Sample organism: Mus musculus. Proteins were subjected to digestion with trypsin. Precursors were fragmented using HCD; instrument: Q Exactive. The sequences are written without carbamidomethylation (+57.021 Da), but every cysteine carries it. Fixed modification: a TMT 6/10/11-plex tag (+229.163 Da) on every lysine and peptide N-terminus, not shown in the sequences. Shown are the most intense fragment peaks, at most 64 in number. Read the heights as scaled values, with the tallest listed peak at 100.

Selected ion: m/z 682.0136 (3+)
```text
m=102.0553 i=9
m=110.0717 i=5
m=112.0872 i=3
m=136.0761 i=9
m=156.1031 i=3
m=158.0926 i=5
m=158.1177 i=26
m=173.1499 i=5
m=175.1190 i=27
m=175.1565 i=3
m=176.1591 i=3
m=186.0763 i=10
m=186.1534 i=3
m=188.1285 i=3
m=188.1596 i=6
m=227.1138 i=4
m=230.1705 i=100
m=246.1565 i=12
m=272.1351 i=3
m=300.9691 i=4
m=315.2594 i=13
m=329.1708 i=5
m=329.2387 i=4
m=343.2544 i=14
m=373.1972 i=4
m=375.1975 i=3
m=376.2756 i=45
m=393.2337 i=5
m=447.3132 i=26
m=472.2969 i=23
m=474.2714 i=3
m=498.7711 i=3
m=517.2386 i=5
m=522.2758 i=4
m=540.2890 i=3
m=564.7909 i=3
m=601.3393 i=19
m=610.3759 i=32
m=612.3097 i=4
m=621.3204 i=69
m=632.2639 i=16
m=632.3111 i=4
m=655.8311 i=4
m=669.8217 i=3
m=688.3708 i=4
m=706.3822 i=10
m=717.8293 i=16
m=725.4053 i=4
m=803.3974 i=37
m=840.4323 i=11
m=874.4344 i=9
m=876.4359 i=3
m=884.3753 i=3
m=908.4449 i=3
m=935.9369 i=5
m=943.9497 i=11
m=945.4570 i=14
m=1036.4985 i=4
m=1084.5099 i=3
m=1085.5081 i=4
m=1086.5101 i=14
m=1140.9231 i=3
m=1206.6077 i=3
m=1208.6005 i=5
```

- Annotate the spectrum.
  y(1) +K 376.2756, y(2) +A 447.3132, y(3) +Y 610.3759, y(4) +D 725.4053, y(5) +D 840.4323, y(6)(2+) +R 498.7711, y(9)(2+) +ASS 621.3204, b(1) +L 343.2544, b(2) +E 472.2969, b(3) +E 601.3393, b(4) +S 688.3708, b(5) +N[Deamidated] 803.3974, b(6) +A 874.4344, b(11)(2+) 717.8293, y(9)-18(2+) 612.3097, y(10)-18(2+) 669.8217, a(1) 315.2594, int. RD 272.1351, Imm-E 102.0553, Imm-R-17 112.0872, Imm-Y 136.0761, cleaved tag 230.1705

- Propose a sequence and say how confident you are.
  LEESN[Deamidated]ASSRDDYAK - high

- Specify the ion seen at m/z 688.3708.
  m/z 688.3708, ion b(4), the first 4 residues (LEES), charge 1+.

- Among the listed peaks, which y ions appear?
  y1, y2, y3, y4, y5, y6 and y9.

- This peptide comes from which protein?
  Protein phosphatase 1 regulatory subunit 3A (Ppp1r3a, Q99MR9), residues 485 to 498.